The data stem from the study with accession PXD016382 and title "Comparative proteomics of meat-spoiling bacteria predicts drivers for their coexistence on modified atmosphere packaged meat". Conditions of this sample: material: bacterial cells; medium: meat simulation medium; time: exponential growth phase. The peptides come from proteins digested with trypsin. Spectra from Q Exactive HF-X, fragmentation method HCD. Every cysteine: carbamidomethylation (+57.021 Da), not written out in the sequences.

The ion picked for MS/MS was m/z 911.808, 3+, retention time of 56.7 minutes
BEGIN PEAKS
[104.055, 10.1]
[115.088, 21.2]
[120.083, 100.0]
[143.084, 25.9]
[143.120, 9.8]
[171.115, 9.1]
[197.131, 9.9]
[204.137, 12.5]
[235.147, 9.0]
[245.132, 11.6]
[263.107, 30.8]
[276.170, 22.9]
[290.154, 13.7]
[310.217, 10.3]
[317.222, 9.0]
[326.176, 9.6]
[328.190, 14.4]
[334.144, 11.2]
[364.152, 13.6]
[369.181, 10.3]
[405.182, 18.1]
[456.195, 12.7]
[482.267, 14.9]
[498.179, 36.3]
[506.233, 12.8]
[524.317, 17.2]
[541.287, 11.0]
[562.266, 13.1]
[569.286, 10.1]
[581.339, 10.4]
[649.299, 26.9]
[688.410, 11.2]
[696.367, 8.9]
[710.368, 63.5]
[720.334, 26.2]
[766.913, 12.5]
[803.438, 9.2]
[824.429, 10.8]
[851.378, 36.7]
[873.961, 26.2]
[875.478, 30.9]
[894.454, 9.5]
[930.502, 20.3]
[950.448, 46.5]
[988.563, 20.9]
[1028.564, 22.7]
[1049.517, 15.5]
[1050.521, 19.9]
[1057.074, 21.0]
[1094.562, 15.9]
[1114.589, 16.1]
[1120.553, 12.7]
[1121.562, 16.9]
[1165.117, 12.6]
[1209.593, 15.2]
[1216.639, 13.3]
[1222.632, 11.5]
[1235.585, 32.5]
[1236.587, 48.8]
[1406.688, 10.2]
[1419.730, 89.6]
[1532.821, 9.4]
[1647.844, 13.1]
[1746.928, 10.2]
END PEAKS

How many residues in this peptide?
25 amino acid residues.

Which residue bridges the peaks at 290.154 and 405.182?
The residue mass of aspartate (D) is 115.027, which matches the gap of 115.028.

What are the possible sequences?
* AAFDTN[Deamidated]GPVIVDIPIDYQDNKELGK	99%

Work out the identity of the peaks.
| m/z | ion |
|---|---|
| 204.14 | y2 |
| 317.22 | y3 |
| 688.41 | y6 |
| 803.44 | y7 |
| 1094.56 | y9 |
| 1209.59 | y10 |
| 1419.73 | y12 |
| 710.37 | y12++ |
| 1532.82 | y13 |
| 766.91 | y13++ |
| 1647.84 | y14 |
| 824.43 | y14++ |
| 1746.93 | y15 |
| 873.96 | y15++ |
| 930.50 | y16++ |
| 1028.56 | y18++ |
| 1057.07 | y19++ |
| 1114.59 | y20++ |
| 1165.12 | y21++ |
| 1222.63 | y22++ |
| 143.08 | b2 |
| 290.15 | b3 |
| 405.18 | b4 |
| 506.23 | b5 |
| 115.09 | a2 |
| 143.12 | internal LG-CO |
| 171.12 | internal LG |
| 197.13 | internal PV |
| 263.11 | internal FD |
| 310.22 | internal PVI |
| 326.18 | internal DIP |
| 328.19 | internal IVD |
| 334.14 | internal AFD |
| 369.18 | internal N[Deamidated]GPV |
| 524.32 | internal PVIVD |
| 120.08 | immonium F |

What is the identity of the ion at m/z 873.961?
m/z 873.961, ion y15++, the last 15 residues (VDIPIDYQDNKELGK), charge 2+.

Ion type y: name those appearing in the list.
y2, y3, y6, y7, y9, y10, y12, y13, y14, y15, y16, y18, y19, y20, y21 and y22.

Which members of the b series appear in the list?
b2, b3, b4 and b5.